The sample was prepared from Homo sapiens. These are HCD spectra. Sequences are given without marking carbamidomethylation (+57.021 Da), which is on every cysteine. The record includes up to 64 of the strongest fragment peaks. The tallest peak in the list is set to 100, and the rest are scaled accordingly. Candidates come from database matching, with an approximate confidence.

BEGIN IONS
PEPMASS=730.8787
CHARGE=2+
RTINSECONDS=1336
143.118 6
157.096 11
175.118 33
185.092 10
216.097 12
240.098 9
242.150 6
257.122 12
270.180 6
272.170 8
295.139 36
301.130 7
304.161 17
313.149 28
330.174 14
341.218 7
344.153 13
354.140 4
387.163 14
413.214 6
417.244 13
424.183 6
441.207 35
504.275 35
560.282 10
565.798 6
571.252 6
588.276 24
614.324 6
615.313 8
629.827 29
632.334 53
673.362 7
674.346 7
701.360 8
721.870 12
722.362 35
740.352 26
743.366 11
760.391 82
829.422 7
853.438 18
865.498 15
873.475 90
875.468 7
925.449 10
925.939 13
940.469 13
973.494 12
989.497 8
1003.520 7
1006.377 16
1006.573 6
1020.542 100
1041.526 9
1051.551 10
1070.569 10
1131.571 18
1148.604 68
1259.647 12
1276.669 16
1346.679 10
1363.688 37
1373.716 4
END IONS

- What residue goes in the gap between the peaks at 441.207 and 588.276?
  The difference is 147.069, which corresponds to phenylalanine (F), residue mass 147.068.

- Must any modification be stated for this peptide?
  No, nothing to report.

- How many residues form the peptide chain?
  A total of 12 residues.

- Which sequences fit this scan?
  1. PSQQFLQQSLER (high)

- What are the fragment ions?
  175.118 [y1]; 304.161 [y2]; 417.244 [y3]; 504.275 [y4]; 632.334 [y5]; 760.391 [y6]; 873.475 [y7]; 1020.542 [y8]; 1148.604 [y9]; 1276.669 [y10]; 1363.688 [y11]; 185.092 [b2]; 313.149 [b3]; 441.207 [b4]; 588.276 [b5]; 701.360 [b6]; 829.422 [b7]; 614.324 [y5-H2O]; 615.313 [y5-NH3]; 743.366 [y6-NH3]; 1003.520 [y8-NH3]; 1131.571 [y9-NH3]; 565.798 [y9-H2O(2+)]; 629.827 [y10-H2O(2+)]; 295.139 [b3-H2O]; 424.183 [b4-NH3]; 571.252 [b5-NH3]; 157.096 [a2]; 413.214 [a4]; 560.282 [a5]; 673.362 [a6]; 721.870 [p-H2O(2+)]; 722.362 [p-NH3(2+)]; 216.097 [SQ internal]; 242.150 [LQ internal]; 257.122 [QQ internal]; 344.153 [SQQ internal]

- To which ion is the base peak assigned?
  What appears at m/z 1020.542 is y8, namely the last 8 residues (FLQQSLER), charge 1+.

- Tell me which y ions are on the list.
  y1, y2, y3, y4, y5, y6, y7, y8, y9, y10 and y11.

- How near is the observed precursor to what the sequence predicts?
  The theoretical m/z is 730.8782, which gives an error of +0.6 ppm.

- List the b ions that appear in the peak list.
  b2, b3, b4, b5, b6 and b7.